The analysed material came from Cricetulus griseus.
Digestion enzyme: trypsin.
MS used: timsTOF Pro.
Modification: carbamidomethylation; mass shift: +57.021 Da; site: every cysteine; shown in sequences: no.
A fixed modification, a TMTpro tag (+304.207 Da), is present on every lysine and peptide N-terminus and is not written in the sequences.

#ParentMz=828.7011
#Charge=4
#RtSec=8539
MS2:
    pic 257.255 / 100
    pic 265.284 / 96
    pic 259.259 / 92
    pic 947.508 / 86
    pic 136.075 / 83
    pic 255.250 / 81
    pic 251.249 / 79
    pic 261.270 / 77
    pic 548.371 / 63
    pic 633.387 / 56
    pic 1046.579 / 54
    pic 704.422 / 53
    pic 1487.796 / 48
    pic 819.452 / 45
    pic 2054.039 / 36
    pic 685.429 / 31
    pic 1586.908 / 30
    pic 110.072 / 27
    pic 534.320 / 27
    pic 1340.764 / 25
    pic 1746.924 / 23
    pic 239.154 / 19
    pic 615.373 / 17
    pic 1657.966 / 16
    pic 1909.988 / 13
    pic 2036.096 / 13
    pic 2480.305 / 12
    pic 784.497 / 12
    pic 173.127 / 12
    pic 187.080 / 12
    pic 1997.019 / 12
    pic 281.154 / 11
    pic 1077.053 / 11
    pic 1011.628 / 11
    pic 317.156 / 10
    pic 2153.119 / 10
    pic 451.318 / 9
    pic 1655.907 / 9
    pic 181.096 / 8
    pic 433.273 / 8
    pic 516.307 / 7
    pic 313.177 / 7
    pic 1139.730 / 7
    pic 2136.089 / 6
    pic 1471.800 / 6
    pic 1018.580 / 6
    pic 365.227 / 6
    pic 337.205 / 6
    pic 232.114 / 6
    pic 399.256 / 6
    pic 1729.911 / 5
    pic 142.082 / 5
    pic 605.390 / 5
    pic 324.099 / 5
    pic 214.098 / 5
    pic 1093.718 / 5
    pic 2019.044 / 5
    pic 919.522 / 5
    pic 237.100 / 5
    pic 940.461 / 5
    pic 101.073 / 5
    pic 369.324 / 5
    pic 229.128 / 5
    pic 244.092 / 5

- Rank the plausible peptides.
  QTVADQVLVGSYCVFSNQGGLVHPK
Estimated probability: 99%

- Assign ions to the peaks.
  451.318 y1; 548.371 y2; 685.429 y3; 784.497 y4; 1011.628 y7; 1340.764 y10; 1586.908 y12; 1746.924 y13; 1909.988 y14; 1997.019 y15; 2054.039 y16; 2153.119 y17; 1077.053 y17^2; 433.273 b1; 534.320 b2; 633.387 b3; 704.422 b4; 819.452 b5; 947.508 b6; 1046.579 b7; 1729.911 y13-17; 2136.089 y17-17; 516.307 b2-18; 615.373 b3-18; 605.390 a3; 1018.580 a7; 244.092 int DQ; 324.099 int YC; 110.072 imm H; 136.075 imm Y